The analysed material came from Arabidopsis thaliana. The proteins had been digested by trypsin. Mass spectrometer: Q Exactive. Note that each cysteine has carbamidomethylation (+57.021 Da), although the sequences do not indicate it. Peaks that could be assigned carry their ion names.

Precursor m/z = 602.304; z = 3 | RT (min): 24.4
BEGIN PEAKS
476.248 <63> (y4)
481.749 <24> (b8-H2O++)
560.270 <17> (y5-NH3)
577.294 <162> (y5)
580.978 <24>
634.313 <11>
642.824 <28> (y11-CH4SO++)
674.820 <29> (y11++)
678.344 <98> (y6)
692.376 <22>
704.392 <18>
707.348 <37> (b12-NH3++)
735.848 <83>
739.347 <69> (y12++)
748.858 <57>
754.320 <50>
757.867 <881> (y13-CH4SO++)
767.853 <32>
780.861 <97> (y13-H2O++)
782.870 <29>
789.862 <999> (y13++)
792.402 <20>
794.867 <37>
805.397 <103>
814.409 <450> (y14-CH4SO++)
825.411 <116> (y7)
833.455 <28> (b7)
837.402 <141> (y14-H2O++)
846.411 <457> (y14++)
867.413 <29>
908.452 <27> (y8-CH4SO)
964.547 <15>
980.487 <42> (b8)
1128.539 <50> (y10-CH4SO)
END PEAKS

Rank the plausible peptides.
ILTERGYM[Oxidation]FTTTAER
Match probability: 99%
Next best: none